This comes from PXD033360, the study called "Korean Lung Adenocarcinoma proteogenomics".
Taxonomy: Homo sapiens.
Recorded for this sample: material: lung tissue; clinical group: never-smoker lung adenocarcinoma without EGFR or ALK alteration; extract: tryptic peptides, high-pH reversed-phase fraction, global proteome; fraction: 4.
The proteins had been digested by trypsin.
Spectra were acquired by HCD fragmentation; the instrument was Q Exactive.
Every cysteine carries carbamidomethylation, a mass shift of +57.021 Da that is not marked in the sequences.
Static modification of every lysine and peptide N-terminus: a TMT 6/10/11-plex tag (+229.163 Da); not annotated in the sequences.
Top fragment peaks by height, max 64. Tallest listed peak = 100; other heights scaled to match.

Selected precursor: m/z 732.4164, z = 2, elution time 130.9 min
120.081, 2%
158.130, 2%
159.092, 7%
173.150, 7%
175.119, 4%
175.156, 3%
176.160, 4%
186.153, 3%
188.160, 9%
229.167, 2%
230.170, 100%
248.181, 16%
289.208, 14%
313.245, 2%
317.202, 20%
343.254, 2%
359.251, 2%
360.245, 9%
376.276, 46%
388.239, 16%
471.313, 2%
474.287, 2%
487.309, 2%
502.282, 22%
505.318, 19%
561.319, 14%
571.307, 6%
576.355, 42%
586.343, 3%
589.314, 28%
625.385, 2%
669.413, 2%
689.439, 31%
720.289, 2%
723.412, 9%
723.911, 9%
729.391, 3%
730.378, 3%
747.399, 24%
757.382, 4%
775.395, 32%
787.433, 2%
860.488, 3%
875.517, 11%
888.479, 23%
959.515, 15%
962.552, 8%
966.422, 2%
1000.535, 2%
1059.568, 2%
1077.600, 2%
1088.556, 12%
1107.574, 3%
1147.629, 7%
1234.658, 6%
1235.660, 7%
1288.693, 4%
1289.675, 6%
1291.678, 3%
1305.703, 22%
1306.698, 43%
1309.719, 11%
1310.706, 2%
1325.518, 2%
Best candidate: SANSWLAEK [confident, 99%]
Modifications: only the fixed ones
Formula: C60[13C]8H108N14[15N]2O19
Backbone bonds with an ion: 8 of 8
Order taken from the database: none
Annotated peaks: imm W (159.092), cleaved tag (230.170), a1 (289.208), b1 (317.202), y1-NH3 (359.251), a2 (360.245), y1 (376.276), b2 (388.239), a3 (474.287), y2-H2O (487.309), b3 (502.282), y2 (505.318), a4 (561.319), b4-H2O (571.307), y3 (576.355), b4 (589.314), y4 (689.439), precursor-H2O++ (723.412), precursor-H2O++ isotope (723.911), a5 (747.399), b5-H2O (757.382), b5 (775.395), a6 (860.488), y5 (875.517), b6 (888.479), b7 (959.515), y6 (962.552), y7-NH3 (1059.568), b8 (1088.556), y8 (1147.629)